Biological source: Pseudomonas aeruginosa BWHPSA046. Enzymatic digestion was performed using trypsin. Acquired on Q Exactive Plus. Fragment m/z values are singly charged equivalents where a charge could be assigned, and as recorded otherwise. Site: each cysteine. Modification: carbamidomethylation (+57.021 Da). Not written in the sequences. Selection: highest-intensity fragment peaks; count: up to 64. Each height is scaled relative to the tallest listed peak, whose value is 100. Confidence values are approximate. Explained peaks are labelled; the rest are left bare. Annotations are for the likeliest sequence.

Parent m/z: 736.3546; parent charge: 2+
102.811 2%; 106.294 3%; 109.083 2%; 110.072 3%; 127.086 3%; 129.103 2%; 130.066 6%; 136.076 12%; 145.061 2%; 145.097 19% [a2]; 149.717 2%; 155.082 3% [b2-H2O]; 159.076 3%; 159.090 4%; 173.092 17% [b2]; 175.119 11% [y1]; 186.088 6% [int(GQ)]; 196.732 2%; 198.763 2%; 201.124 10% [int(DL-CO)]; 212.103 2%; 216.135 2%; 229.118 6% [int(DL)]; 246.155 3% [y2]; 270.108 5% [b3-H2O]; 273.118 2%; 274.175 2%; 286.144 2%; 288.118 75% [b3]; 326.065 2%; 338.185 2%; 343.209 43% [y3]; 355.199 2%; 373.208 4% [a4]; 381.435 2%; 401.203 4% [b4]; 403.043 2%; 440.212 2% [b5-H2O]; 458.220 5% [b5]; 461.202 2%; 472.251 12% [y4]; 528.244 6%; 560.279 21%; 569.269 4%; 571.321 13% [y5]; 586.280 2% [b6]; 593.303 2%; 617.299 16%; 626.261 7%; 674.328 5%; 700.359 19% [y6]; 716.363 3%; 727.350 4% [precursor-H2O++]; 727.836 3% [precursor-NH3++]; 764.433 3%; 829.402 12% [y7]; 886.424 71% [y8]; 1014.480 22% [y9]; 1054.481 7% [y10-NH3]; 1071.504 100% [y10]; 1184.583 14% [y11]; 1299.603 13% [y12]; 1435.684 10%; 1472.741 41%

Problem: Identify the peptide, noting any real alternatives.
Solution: TADLGQGEEVEPAR
Posterior probability: 99%